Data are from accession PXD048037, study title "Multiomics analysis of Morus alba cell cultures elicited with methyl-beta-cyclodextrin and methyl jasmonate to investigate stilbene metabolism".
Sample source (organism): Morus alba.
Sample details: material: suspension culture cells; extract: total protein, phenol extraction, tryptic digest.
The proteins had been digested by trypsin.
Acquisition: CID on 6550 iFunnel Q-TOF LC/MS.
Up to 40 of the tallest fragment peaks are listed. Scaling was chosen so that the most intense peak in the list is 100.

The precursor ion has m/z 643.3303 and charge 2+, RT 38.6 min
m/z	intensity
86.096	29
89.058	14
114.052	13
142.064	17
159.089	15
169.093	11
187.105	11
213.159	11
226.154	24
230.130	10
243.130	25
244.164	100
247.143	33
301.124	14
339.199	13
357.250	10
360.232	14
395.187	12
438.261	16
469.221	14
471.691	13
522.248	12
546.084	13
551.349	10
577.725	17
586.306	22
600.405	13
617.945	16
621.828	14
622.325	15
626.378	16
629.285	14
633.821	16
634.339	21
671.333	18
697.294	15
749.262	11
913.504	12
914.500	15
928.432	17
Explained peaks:
- y2, 244.16
- Imm-L/I, 86.10
- y2-H2O, 226.15
- y10²⁺, 586.31
- Imm-W, 159.09
- y8, 914.50
- b2, 301.12
- y3, 357.25
Best candidate: [Carbamyl]-AWAGKEENIPK, 85%; else none of these, 15%
Modified residues: carbamylation on the N-terminus | Elemental formula: C57H88N16O18 | Calculated monoisotopic mass: 1284.6463 Da | Precursor error: -0.2 ppm | Explained intensity: 33% | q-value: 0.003 | Measured neutral mass: 1284.646 Da